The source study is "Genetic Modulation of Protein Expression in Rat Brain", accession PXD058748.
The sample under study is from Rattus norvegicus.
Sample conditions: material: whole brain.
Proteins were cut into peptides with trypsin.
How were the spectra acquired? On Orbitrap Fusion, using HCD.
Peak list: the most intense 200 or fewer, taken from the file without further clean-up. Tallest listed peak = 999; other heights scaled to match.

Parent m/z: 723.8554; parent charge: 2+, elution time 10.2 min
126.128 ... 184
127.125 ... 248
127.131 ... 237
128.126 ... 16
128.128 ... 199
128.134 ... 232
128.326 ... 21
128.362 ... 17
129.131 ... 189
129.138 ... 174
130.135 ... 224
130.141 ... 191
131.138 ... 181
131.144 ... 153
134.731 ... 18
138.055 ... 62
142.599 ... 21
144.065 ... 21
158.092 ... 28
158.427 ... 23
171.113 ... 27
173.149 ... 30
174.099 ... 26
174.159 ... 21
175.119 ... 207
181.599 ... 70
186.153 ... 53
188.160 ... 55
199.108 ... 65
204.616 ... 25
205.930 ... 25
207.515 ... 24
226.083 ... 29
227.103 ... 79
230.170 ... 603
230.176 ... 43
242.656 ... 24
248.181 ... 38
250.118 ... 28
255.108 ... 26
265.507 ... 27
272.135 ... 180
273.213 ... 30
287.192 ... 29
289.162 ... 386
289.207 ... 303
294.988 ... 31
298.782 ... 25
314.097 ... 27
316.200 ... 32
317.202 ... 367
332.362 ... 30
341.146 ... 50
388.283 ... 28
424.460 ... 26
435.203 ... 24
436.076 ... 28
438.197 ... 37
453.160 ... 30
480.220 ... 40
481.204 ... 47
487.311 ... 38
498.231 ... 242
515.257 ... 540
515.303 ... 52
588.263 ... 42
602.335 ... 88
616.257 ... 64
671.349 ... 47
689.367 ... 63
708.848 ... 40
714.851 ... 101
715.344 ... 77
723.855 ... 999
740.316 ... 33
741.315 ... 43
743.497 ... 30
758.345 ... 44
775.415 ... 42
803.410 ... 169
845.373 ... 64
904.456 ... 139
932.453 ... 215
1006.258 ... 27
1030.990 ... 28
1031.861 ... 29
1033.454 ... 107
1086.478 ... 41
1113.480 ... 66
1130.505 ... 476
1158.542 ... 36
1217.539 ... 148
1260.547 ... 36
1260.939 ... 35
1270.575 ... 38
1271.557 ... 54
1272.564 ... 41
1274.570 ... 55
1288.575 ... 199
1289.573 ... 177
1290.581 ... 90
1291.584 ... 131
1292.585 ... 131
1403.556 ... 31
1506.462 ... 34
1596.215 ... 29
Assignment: [TMT6plex]-SPTSSNEPENR (firm, 99%)
Modified residues: a TMT 6/10/11-plex tag on the N-terminus | Molecular formula: C55[13C]4H96N17[15N]O24 | Precursor mass error: +0.9 ppm | Share of listed intensity explained: 74% | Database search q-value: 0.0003 | Protein: RING-type E3 ubiquitin transferase (Trim36, F1LY63) | Organism: Rattus norvegicus | Order not shown by the fragments: P8-E9
Labelled peaks: p++ 723.86, whole tag 230.17, y4+ 515.26, y10+ 1130.51, y2+ 289.16, b1+ 317.20, a1+ 289.21, reporter ion 127.13, y4-NH3+ 498.23, reporter ion 127.13, reporter ion 128.13, reporter ion 130.14, b7+ 932.45, y1+ 175.12, reporter ion 128.13, reporter ion 130.14, reporter ion 129.13, reporter ion 126.13, reporter ion 131.14, y2-NH3+ 272.14, reporter ion 129.14, b6+ 803.41, reporter ion 131.14, a7+ 904.46, y9+ 1033.45, p-H2O++ 714.85, b4+ 602.34, internal EP 227.10, y10-NH3+ 1113.48, internal PT 199.11, internal PTSSNE 616.26, y7+ 845.37, b5+ 689.37, b3+ 515.30, internal NEP 341.15, y6+ 758.35, y6-NH3+ 741.32, a6+ 775.42, a3+ 487.31, b9+ 1158.54, y1-NH3+ 158.09, internal PT-CO 171.11, reporter ion 128.13